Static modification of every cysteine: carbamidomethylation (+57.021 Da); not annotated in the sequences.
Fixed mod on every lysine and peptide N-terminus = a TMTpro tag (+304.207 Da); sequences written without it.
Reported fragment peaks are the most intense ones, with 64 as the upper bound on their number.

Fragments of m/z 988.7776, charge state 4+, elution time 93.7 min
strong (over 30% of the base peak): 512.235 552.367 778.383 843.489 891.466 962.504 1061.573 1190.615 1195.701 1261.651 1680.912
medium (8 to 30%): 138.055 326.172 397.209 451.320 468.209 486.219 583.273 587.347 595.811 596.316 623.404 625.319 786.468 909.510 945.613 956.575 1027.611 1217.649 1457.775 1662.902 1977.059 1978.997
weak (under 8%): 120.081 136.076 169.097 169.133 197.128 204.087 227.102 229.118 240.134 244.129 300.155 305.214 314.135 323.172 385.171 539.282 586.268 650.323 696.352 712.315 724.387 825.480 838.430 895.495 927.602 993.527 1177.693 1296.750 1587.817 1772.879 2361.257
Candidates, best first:
- CGQQLAVEAPVEADLVSTVPESATPAALGYATK (prob. 99%)
Mass error: +0.4 ppm
Share of listed intensity explained: 81%
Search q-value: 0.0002
Peak labels: 136.076 [imm(Y)] | 169.097 [int AP] | 169.133 [int PV-CO] | 197.128 [int PV] | 227.102 [int PE] | 229.118 [int VE] | 240.134 [int PAA] | 300.155 [int AVE] | 305.214 [cleaved tag] | 314.135 [int PES] | 326.172 [int PVE] | 385.171 [int PESA] | 397.209 [int VEAP] | 451.320 [y1] | 486.219 [int PESAT] | 512.235 [int PVEAD] | 552.367 [y2] | 583.273 [int PESATP] | 623.404 [y3] | 625.319 [int PVEADL] | 650.323 [b3] | 778.383 [b4] | 786.468 [y4] | 825.480 [y5-H2O] | 843.489 [y5] | 891.466 [b5] | 956.575 [y6] | 962.504 [b6] | 1027.611 [y7] | 1061.573 [b7] | 1177.693 [y9-H2O] | 1190.615 [b8] | 1195.701 [y9] | 1261.651 [b9] | 1296.750 [y10] | 1457.775 [b11] | 1662.902 [y14-H2O] | 1680.912 [y14] | 1772.879 [b14]

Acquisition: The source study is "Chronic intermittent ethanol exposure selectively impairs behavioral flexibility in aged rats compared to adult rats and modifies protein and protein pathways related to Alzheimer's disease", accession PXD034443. Origin (species): Rattus norvegicus. Experimental condition: material: hippocampus; time: young adult (8 weeks old at start); tmt mix: ethanol gavage and water gavage rats; fraction: 21. The sample was digested using trypsin. Which instrument? Q Exactive HF.